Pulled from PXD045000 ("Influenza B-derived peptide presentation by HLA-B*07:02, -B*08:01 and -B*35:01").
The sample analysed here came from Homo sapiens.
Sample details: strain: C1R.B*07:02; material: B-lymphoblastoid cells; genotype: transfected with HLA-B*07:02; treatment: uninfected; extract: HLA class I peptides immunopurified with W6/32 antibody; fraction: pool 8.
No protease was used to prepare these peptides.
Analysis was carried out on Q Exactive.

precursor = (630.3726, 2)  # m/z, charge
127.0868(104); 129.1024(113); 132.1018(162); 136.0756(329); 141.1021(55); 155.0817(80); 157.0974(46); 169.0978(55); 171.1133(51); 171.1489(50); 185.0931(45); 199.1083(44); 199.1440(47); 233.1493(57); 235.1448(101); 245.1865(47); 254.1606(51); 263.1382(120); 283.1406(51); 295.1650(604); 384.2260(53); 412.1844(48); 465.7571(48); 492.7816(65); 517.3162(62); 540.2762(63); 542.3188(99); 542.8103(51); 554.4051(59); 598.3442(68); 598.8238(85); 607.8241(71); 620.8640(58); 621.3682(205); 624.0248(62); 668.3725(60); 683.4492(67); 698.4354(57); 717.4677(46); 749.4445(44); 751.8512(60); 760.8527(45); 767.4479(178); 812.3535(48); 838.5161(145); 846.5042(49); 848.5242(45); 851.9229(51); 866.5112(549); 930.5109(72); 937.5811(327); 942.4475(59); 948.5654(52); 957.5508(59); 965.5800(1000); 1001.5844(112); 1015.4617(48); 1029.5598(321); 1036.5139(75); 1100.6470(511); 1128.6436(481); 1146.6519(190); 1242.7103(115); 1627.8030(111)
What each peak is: 127.0868 = a2 | 132.1018 = y1 | 136.0756 = immonium Y | 155.0817 = b2 | 171.1489 = int. VV-CO | 199.1440 = int. VV | 235.1448 = int. VY-CO | 263.1382 = int. VY | 283.1406 = b3 | 295.1650 = y2 | 384.2260 = b7++ | 412.1844 = b4 | 540.2762 = b5 | 621.3682 = precursor-H2O++ | 668.3725 = b6 | 767.4479 = b7 | 838.5161 = a8 | 866.5112 = b8 | 937.5811 = a9 | 948.5654 = b9-NH3 | 965.5800 = b9 | 1100.6470 = a10 | 1128.6436 = b10
Best candidate: GPQEKKVVVYL 0.99
Mods: none; Calculated monoisotopic mass: 1258.7285 Da; Mass error: +1.7 ppm; Intensity explained: 64%; Protein match: Dipeptidyl peptidase 1 (CTSC, P53634)